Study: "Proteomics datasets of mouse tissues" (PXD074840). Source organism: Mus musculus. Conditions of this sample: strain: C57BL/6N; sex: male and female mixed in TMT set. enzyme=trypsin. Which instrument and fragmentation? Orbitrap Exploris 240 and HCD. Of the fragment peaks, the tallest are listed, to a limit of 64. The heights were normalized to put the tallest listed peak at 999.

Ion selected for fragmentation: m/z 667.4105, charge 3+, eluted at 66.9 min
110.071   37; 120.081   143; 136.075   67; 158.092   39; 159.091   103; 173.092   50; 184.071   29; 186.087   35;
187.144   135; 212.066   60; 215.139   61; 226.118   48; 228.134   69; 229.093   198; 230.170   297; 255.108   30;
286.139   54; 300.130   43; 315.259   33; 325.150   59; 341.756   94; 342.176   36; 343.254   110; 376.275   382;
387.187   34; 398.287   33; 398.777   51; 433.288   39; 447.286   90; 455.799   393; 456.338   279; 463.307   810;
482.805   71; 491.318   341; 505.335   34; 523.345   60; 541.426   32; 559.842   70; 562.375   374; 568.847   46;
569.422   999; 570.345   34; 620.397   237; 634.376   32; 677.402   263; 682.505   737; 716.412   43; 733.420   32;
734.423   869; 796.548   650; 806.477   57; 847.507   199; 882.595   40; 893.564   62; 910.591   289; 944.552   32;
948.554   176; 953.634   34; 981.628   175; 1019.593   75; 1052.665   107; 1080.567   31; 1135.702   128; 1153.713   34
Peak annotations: y1 +K(+229.16) = 376.275, y2 +S = 463.307, y3 +V = 562.375, y4 +D = 677.402, y5 +G = 734.423, y6 +L = 847.507, y7 +T = 948.554, y8 +A = 1019.593, b1 +(+229.16)-L = 343.254, b2 +L = 456.338, b3 +L = 569.422, b4 +I = 682.505, b5 +N = 796.548, b6 +N = 910.591, b7 +A = 981.628, b8 +A = 1052.665, b9 +T = 1153.713, b6-17 = 893.564, b9-18 = 1135.702, a1 = 315.259, a3 = 541.426, a6 = 882.595, a7 = 953.634, int(NA-28) = 158.092, int(AT) = 173.092, int(NA) = 186.087, int(TL-28) = 187.144, int(TL) = 215.139, int(IN) = 228.134, int(NN) = 229.093, int(LGD) = 286.139, int(NNA) = 300.130, int(INN) = 342.176, int(TLGD) = 387.187, cleaved tag = 230.170
Suggested sequence: (+229.16)-LLLINNAATLGDVSK(+229.16) (99%)
Molecular formula: C84[13C]8H160N20[15N]2O26 | Theoretical neutral mass: 1999.2083 Da | Intensity explained: 77% | Backbone bonds with an ion: 14 of 14 | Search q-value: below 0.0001 | Source protein: Sepiapterin reductase (Spr, Q64105) | Protein's organism: Mus musculus | Precursor neutral mass: 1999.210 Da | Order not shown by the fragments: none